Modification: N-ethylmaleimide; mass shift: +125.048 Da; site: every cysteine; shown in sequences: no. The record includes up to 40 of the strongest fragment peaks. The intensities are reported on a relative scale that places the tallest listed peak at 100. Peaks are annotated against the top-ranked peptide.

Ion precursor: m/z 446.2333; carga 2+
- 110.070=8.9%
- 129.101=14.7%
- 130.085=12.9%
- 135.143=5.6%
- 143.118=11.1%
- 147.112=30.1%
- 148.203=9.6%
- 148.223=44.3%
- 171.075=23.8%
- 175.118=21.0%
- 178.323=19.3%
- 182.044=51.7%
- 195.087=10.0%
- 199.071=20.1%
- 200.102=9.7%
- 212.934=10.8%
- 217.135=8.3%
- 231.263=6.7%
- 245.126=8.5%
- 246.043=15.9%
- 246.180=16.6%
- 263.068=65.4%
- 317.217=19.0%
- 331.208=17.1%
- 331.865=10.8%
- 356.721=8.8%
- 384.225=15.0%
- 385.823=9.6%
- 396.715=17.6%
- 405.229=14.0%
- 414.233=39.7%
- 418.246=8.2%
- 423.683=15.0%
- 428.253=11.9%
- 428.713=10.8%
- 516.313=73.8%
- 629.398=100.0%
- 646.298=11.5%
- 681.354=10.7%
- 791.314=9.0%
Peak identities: 629.398: y6, 516.313: y5, 263.068: b2, 414.233: precursor-CH4SO^2, 147.112: y1, 199.071: b2-CH4SO, 317.217: y3, 246.180: y2, 384.225: internal-IAQA, 129.101: y1-H2O, 130.085: y1-NH3, 428.253: y4-NH3, 681.354: b7-CH4SO, 200.102: internal-AQ
Possible identities:
#1 DM(ox)IAQAVK, confident, 99%
Theoretical neutral mass: 890.4532 Da | Error: -1.2 ppm | Matched intensity: 53% | Source protein: FGENESH: predicted gene_6.393 protein (FGENESH: predicted gene_6.393, A0A0K3CGF0) | Position in protein: 38-45 | Observed mass: 890.452 Da

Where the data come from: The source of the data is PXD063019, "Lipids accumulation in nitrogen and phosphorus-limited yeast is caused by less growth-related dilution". Organisms in this study: Yarrowia lipolytica and Rhodotorula toruloides. Sample details: strain: IFO0880; material: cells; method: label-free data-dependent acquisition, Orbitrap Fusion Lumos. Cleaved with trypsin. The peptide ions were fragmented by HCD.